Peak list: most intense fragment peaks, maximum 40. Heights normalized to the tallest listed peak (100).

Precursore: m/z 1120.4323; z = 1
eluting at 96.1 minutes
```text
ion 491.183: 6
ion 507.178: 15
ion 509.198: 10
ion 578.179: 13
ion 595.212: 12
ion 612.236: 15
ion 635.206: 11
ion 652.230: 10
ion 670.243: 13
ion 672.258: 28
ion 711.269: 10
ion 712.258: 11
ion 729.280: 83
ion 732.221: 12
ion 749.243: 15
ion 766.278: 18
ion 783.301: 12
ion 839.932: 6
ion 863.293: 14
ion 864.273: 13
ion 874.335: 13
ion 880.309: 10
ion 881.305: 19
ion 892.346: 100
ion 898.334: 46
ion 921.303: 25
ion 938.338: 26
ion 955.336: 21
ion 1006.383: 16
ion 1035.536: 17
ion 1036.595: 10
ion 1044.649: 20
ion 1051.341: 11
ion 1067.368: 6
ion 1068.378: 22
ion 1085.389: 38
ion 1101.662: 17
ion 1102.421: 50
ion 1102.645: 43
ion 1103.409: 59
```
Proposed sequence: NNYGYGNDGF
Match confidence: very high, 99%
Modified residues: none | Elemental formula: C49H61N13O18 | Error: -0.7 ppm | Intensity explained: 61% | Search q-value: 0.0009 | Precursor neutral mass: 1119.425 Da | Order not shown by the fragments: G6-N7
Matched peaks: 491.18 is y5-H2O+, 509.20 is y5+, 595.21 is b5-NH3+, 612.24 is b5+, 652.23 is b6-NH3+, 672.26 is y6+, 711.27 is y7-H2O+, 712.26 is y7-NH3+, 729.28 is y7+, 766.28 is b7-NH3+, 783.30 is b7+, 874.34 is y8-H2O+, 880.31 is b8-H2O+, 881.31 is b8-NH3+, 892.35 is y8+, 898.33 is b8+, 955.34 is b9+, 1006.38 is y9+, 1102.42 is prec-H2O+, 1103.41 is prec-NH3+

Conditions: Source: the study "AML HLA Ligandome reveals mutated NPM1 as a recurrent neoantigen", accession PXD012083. This sample is of Homo sapiens origin. Sample details: material: peripheral blood mononuclear cells; clinical group: acute myeloid leukemia; extract: HLA-bound peptides (immunoprecipitation). Take into account that no protease digestion was applied to these peptides. Tandem mass spectra were obtained by CID.